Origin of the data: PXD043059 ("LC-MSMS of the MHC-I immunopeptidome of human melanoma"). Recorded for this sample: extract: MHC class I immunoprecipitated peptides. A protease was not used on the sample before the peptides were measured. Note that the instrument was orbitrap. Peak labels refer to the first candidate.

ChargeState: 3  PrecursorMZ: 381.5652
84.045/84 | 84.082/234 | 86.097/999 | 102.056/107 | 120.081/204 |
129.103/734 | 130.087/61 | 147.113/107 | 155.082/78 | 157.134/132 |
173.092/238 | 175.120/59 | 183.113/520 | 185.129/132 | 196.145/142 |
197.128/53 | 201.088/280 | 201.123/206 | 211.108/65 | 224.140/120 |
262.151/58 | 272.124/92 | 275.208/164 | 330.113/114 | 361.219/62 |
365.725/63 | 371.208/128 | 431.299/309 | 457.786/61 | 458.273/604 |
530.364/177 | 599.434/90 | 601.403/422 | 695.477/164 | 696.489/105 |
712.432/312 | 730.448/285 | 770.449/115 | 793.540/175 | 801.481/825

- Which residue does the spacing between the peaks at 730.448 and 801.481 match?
  The separation is 71.033, consistent with alanine (A) at residue mass 71.037.

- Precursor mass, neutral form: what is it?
  1141.674 Da; that is (m/z − 1.00728) times 3.

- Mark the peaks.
  147.113 y1
275.208 y2
431.299 y4
530.364 y5
601.403 y6
730.448 y7
365.725 y7 2+
801.481 y8
457.786 y9 2+
129.103 y1-H2O
130.087 y1-NH3
712.432 y7-H2O
211.108 b2-H2O
102.056 a1
201.123 a2
157.134 int. IA-CO
173.092 int. AE-CO
185.129 int. IA
201.088 int. AE
272.124 int. AEA
84.045 imm(E-H2O)
84.082 imm(K-NH3)
86.097 imm(L/I)

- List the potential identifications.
  EVIAEAVGVKK 99%

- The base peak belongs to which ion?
  The ion at m/z 86.097 is imm(L/I), corresponding to the immonium ion of leucine or isoleucine.

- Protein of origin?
  NF-kappa-B-repressing factor (NKRF, O15226), residues 487 to 497.

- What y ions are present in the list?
  y1, y2, y4, y5, y6, y7, y8 and y9.

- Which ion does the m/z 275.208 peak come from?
  The m/z 275.208 peak is y2, meaning the last 2 residues (KK), charge 1+.